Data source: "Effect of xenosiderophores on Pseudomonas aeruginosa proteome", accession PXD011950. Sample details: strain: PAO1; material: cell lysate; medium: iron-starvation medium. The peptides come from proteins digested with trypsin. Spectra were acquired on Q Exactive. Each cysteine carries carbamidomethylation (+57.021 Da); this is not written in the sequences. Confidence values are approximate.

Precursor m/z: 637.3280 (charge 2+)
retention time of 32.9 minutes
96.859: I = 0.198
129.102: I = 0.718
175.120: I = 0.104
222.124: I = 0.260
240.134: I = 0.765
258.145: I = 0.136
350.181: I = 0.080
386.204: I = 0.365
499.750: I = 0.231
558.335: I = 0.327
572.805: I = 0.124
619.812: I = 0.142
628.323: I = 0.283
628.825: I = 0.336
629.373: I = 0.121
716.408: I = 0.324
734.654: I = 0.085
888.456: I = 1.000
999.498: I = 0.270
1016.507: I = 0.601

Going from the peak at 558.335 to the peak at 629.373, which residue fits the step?
The two peaks differ by 71.038; this matches alanine (A), residue mass 71.037.

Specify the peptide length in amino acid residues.
13 residues.

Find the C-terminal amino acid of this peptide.
It is arginine (R).

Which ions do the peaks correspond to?
888.46 (y10) | 240.13 (b2-H2O) | 1016.51 (y11) | 386.20 (b3) | 628.83 (precursor-NH3 2+) | 558.34 (y6) | 716.41 (y8) | 628.32 (precursor-H2O 2+) | 999.50 (y11-NH3) | 499.75 (y11-H2O 2+) | 258.15 (b2) | 572.81 (y12 2+) | 629.37 (y7) | 175.12 (y1)

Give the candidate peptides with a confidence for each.
EKQGDSAGAALAR 0.99